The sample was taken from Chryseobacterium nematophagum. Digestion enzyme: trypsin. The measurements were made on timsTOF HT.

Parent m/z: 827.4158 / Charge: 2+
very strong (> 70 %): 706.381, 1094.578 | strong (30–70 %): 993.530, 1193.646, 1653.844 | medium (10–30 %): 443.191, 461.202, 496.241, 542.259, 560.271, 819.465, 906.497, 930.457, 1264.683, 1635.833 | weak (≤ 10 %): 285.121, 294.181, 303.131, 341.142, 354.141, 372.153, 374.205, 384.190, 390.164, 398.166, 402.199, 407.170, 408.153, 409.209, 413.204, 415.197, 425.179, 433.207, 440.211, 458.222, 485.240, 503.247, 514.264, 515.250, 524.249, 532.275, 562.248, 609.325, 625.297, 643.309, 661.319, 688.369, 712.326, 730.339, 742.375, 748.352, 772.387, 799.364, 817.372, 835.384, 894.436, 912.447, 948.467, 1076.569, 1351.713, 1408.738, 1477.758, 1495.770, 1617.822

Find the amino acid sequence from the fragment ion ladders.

The neutral mass calculated from the precursor m/z 827.4158 and charge 2+ is 1652.817 Da.

y ladder (C-terminus first), start = water + proton (19.018):
y2 294.181: +275.163 = possibly F + K (order not shown)
y3 409.209: +115.028 = D
y4 496.241: +87.032 = S
y5 609.325: +113.084 = L/I
y6 706.381: +97.056 = P
y7 819.465: +113.084 = L/I
y8 906.497: +87.032 = S
y9 993.530: +87.033 = S
y10 1094.578: +101.048 = T
y11 1193.646: +99.068 = V
y12 1264.683: +71.037 = A
y13 1351.713: +87.030 = S
y14 1408.738: +57.025 = G
y15 1495.770: +87.032 = S
Remaining mass between the last y ion and MH+: 158.05 = possibly A + S, or G + T (order not shown)

Start at 1.007 (a proton) and follow the b series from the N-terminus:
b? 303.131: +302.124 = an open gap
b? 390.164: +87.033 = S
b? 461.202: +71.038 = A
b? 560.271: +99.069 = V
b? 661.319: +101.048 = T
b? 748.352: +87.033 = S
b? 835.384: +87.032 = S
b? 948.467: +113.083 = L/I

So far the sequence reads <158.05>SGSAVTSSLPLSD<275.163>, with masses in place of the unread parts. L = Leu or Ile.

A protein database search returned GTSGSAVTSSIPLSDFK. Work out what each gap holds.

158.05: GT, 158.069 by calculation
275.163: FK, 275.163 by calculation
Calculated mass 1652.826 Da; observed 1652.817 Da.

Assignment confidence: 99%
Peaks accounted for: [(1094.578, "y10"), (706.381, "y6"), (993.530, "y9"), (1193.646, "y11"), (1653.844, "parent"), (542.259, "b7-H2O"), (443.191, "b6-H2O"), (906.497, "y8"), (560.271, "b7"), (1264.683, "y12"), (930.457, "b11-H2O"), (461.202, "b6"), (819.465, "y7"), (496.241, "y4"), (661.319, "b8"), (643.309, "b8-H2O"), (532.275, "a7"), (948.467, "b11"), (372.153, "b5-H2O"), (1351.713, "y13"), (285.121, "b4-H2O"), (390.164, "b5"), (730.339, "b9-H2O"), (817.372, "b10-H2O"), (294.181, "y2"), (409.209, "y3"), (1495.770, "y15"), (748.352, "b9"), (413.204, "internal PLSD"), (303.131, "b4"), (1408.738, "y14"), (835.384, "b10"), (609.325, "y5"), (1076.569, "y10-H2O"), (433.207, "a6"), (1477.758, "y15-H2O"), (688.369, "y6-H2O")]